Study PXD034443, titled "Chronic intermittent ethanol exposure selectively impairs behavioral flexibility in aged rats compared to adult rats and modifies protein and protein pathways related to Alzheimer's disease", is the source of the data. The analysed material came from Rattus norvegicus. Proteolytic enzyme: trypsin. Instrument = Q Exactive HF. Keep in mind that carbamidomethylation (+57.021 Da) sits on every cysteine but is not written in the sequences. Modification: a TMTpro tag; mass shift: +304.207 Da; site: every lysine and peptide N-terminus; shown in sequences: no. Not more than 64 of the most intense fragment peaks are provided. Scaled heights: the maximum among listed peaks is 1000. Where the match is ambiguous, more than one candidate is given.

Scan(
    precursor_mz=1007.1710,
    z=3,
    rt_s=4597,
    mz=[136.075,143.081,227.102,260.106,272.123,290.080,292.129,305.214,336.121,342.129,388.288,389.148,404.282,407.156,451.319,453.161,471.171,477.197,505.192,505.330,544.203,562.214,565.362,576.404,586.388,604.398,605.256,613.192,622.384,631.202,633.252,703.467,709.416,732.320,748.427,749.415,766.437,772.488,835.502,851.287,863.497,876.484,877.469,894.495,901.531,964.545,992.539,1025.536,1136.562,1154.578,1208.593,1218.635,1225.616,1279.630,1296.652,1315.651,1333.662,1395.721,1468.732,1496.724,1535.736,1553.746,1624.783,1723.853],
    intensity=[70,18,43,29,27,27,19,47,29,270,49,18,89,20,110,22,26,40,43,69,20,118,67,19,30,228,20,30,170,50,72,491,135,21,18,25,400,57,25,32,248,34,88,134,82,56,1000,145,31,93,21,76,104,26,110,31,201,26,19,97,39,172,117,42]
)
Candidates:
- VTVVCEPEDYGAVAAEMQGSGNK 99%
Calculated mass: 3018.4924 Da; Intensity explained: 93%; Backbone bonds with an ion: 21 of 22; Precursor neutral mass: 3018.491 Da
Fragment assignments:
y1	451.319
y2	565.362
y3	622.384
y4	709.416
y5	766.437
y6	894.495
y7	1025.536
y8	1154.578
y9	1225.616
y10	1296.652
y11	1395.721
b1	404.282
b2	505.330
b3	604.398
b4	703.467
b5	863.497
b6	992.539
b8	1218.635
b9	1333.662
b10	1496.724
b11	1553.746
b12	1624.783
b13	1723.853
y5-18	748.427
y5-17	749.415
y6-18	876.484
y6-17	877.469
y8-18	1136.562
y9-17	1208.593
y10-17	1279.630
b3-18	586.388
b9-18	1315.651
b11-18	1535.736
a3	576.404
a5	835.502
a6	964.545
a10	1468.732
AA internal	143.081
EP internal	227.102
VC internal	260.106
AAE internal	272.123
CE internal	290.080
YGA internal	292.129
DYG internal	336.121
PED internal	342.129
VCE internal	389.148
DYGA internal	407.156
EPED internal	471.171
PEDY internal	505.192
PEDYG internal	562.214
PEDYGA internal	633.252
immonium Y	136.075
cleaved tag	305.214